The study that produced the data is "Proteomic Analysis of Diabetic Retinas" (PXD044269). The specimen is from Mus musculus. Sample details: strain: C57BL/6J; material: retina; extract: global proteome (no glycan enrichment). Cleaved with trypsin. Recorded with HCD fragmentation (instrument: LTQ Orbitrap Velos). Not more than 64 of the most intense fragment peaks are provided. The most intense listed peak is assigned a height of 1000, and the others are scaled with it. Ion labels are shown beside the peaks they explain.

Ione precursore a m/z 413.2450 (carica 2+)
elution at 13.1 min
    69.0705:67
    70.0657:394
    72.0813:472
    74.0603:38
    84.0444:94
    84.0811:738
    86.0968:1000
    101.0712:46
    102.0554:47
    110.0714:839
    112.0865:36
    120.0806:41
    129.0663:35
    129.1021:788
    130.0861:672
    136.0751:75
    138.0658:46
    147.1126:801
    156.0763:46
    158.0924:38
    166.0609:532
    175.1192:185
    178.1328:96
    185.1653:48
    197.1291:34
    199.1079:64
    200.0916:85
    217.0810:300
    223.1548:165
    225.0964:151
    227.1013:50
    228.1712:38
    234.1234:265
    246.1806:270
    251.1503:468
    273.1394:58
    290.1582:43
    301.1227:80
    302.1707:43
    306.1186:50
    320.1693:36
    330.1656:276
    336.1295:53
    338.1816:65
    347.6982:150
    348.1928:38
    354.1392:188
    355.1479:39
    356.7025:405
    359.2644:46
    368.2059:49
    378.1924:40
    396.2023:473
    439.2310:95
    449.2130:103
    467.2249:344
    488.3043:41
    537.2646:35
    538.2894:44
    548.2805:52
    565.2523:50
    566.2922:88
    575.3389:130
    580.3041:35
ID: no reliable match
Observed mass: 824.475 Da